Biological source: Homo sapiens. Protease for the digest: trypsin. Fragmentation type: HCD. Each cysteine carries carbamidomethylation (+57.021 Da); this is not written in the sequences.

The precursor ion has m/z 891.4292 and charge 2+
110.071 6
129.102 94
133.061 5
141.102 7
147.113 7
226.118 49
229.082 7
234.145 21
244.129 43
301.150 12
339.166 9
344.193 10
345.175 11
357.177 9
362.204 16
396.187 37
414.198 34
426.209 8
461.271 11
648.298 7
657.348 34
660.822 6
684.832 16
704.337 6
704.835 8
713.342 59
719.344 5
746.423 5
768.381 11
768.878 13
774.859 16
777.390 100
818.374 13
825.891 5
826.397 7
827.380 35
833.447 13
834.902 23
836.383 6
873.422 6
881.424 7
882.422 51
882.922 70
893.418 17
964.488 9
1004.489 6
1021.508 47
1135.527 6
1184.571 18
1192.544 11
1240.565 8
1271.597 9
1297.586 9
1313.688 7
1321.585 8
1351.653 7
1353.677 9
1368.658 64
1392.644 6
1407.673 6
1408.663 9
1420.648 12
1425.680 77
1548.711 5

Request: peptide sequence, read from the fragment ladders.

The precursor ion (m/z 891.4292, charge 2+) has a neutral mass of 1780.844 Da.

In the y series, reading runs from the C-terminus and begins at water plus a proton (19.018):
y1 147.113: +128.095 = K
y2 234.145: +87.032 = S
y3 362.204: +128.059 = Q
y4 461.271: +99.067 = V
y(n) 833.447: +372.176 = maybe W + W
y(n) 964.488: +131.041 = M
y(n) 1021.508: +57.020 = G
y(n) 1184.571: +163.063 = Y
y(n) 1271.597: +87.026 = S
y(n) 1368.658: +97.061 = P
y(n) 1425.680: +57.022 = G
Going from the last y ion to the whole peptide (MH+): 356.17 = an unread stretch

b ladder as read from the N-terminus, with a proton (1.007) as the base:
b(n) 818.374: +817.367 = an unread stretch
b(n) 1192.544: +374.170 = an unread stretch
b(n) 1321.585: +129.041 = E
b(n) 1548.711: +227.126 = maybe A + R, or L/I + N, or Q + V; order not shown
From the final b ion to the full peptide (MH+, water subtracted): 215.13 = maybe K + S; order not shown

The complement of y 833.447 lies 243.13 from b 1192.544: maybe D + K, or R + S; order not shown

That gives {356.17}GPSYGM{243.13}EVQSK; these steps do not settle the rest.

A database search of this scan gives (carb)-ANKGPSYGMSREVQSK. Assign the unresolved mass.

The gap of 356.17 is (carb)-ANK, calculated 356.181.
The gap of 243.13 is SR, calculated 243.133.
The peptide's calculated mass is 1780.853 Da.

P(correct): 90%
Peak annotations: 129.102 y1-H2O, 147.113 y1, 234.145 y2, 339.166 int EVQ-H2O, 344.193 y3-H2O, 345.175 y3-NH3, 357.177 int EVQ, 362.204 y3, 461.271 y4, 684.832 y12++, 704.337 y13-H2O++, 704.835 y13-NH3++, 713.342 y13++, 768.381 y14-H2O++, 768.878 y14-NH3++, 774.859 b14++, 777.390 y14++, 818.374 b8, 825.891 y15-NH3++, 826.397 y15-NH3++ M+1, 833.447 y7, 882.422 prec-H2O++, 882.922 prec-NH3++, 964.488 y8, 1004.489 y9-NH3, 1021.508 y9, 1184.571 y10, 1192.544 b11, 1271.597 y11, 1321.585 b12, 1368.658 y12, 1407.673 y13-H2O, 1408.663 y13-NH3, 1425.680 y13, 1548.711 b14